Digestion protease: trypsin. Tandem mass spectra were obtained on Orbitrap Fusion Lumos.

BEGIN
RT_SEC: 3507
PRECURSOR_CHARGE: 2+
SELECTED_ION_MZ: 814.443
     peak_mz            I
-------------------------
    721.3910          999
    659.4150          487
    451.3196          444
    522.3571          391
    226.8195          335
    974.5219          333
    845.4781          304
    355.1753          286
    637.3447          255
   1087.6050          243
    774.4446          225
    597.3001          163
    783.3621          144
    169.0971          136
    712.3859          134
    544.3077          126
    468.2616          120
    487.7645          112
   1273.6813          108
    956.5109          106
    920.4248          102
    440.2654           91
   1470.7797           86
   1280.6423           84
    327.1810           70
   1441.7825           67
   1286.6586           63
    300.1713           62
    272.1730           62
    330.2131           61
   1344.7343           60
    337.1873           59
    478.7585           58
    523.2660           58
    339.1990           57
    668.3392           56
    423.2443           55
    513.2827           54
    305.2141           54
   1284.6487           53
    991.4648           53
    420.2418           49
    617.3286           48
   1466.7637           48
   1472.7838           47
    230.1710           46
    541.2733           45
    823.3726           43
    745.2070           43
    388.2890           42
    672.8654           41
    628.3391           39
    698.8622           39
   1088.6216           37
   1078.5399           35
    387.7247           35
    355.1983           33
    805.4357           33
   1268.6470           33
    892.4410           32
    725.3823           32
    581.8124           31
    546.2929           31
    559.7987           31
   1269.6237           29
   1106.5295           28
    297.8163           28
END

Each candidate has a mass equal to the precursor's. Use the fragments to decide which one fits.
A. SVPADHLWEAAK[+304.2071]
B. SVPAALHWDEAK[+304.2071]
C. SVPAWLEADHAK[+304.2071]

The answer is SVPAWLEADHAK[+304.2071], option C. Matches (b and y ions) = 10 for A, 10 for B and 18 for C.

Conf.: 99%
Annotation: 169.0971 -> b2-H2O | 272.1730 -> int. WL-CO | 300.1713 -> int. WL | 305.2141 -> intact tag | 337.1873 -> b4-H2O | 355.1753 -> int. PAW | 355.1983 -> b4 | 451.3196 -> y1 | 468.2616 -> int. PAWL | 478.7585 -> y6-H2O++ | 487.7645 -> y6++ | 513.2827 -> a5 | 522.3571 -> y2 | 523.2660 -> b5-H2O | 541.2733 -> b5 | 544.3077 -> y7++ | 597.3001 -> int. PAWLE | 628.3391 -> y8-H2O++ | 637.3447 -> y8++ | 659.4150 -> y3 | 668.3392 -> int. PAWLEA | 672.8654 -> y9++ | 712.3859 -> y10-H2O++ | 721.3910 -> y10++ | 774.4446 -> y4 | 805.4357 -> precursor-H2O++ | 845.4781 -> y5 | 956.5109 -> y6-H2O | 974.5219 -> y6 | 1087.6050 -> y7 | 1106.5295 -> b10 | 1273.6813 -> y8 | 1344.7343 -> y9 | 1441.7825 -> y10